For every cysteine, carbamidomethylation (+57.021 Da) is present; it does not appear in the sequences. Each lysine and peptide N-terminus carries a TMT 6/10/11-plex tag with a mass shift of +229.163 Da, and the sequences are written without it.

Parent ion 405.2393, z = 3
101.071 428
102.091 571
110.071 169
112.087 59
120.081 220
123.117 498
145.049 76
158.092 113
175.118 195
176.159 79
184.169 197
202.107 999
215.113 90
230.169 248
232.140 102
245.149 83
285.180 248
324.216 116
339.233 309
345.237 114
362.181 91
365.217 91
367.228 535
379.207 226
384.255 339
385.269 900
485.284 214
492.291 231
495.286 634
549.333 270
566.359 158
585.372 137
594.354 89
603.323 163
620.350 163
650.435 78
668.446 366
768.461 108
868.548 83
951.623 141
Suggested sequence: HQVQLFGR - 0.99
Chemical formula: C52[13C]4H89N16[15N]O13
Monoisotopic mass: 1212.6930 Da
Intensity explained: 43%
Protein match: Probable ATP-dependent RNA helicase DDX23 (NEMVEDRAFT_v1g228991, A7RYA5)
Residues: 253-260
Species: Nematostella vectensis
Measured neutral mass: 1212.696 Da
Peak labels:
- b2+, 495.286
- b1+, 367.228
- Q immonium, 101.071
- a1+, 339.233
- tag ion, 230.169
- y4+, 492.291
- y3+, 379.207
- F immonium, 120.081
- y1+, 175.118
- H immonium, 110.071
- y5-NH3+, 603.323
- y5+, 620.350
- a3+, 566.359
- y1-NH3+, 158.092
- y2+, 232.140
- y3-NH3+, 362.181
- y2-NH3+, 215.113
- b3+, 594.354
- R-NH3 immonium, 112.087

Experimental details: The sample was sourced from Nematostella vectensis. Conditions of this sample: material: decellularized mesoglea (extracellular matrix). Enzyme used for proteolysis: trypsin. Spectra were acquired on Q Exactive.